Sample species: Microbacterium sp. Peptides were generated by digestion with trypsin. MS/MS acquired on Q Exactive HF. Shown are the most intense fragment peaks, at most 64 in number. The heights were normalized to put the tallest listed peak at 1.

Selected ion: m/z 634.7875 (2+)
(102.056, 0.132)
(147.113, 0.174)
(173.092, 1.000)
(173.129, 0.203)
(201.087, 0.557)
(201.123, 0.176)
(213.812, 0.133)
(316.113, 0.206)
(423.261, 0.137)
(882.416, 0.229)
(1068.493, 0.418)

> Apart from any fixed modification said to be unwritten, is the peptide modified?
Nope.

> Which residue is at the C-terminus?
K, that is, lysine.

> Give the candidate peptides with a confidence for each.
AEDADNETYLK (confidence 99%)

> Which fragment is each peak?
imm(E) 102.06, y1 147.11, a2 173.09, b2 201.09, b3 316.11, y3 423.26, y7 882.42, y9 1068.49

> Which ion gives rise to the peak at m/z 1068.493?
The peak at m/z 1068.493 is assigned to y9, which represents the last 9 residues (DADNETYLK), charge 1+.